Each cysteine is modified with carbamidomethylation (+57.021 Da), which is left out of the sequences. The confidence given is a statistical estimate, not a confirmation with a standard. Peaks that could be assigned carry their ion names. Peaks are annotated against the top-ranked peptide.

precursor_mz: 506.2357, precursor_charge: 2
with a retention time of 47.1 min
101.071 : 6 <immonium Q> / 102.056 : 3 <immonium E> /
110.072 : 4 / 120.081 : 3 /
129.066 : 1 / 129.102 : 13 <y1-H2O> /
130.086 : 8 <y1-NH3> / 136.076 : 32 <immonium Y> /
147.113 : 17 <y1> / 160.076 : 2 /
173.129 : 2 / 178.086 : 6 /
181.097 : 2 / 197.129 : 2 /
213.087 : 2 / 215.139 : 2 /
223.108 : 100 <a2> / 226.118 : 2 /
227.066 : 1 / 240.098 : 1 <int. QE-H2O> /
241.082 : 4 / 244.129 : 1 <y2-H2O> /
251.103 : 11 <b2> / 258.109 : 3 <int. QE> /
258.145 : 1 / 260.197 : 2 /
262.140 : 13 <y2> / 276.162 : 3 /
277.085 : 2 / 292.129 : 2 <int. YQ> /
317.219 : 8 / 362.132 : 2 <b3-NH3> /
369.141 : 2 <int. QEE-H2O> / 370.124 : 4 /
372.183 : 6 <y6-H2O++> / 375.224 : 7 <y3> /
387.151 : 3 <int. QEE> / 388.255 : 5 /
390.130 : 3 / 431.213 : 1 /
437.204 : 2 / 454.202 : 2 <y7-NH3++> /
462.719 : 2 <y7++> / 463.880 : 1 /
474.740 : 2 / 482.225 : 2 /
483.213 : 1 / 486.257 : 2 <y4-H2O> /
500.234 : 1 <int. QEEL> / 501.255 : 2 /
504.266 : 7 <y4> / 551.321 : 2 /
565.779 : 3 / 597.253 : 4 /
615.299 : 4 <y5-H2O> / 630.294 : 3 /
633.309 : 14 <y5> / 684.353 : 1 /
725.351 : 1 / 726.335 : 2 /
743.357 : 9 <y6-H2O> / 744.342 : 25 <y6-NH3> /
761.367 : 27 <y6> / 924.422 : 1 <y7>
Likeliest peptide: SYQEELDK, 99%
Mods: none; Chemical formula: C43H66N10O18; Mass error: +1.2 ppm; Taxon: Homo sapiens; Order taken from the database: none

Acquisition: The sample was taken from Homo sapiens. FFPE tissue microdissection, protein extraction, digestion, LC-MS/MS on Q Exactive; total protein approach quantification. Experimental condition: material: colorectal tissue, microdissected cells (FFPE); clinical group: adenoma. Peptides were produced with trypsin as the protease. Peptide fragmentation: HCD.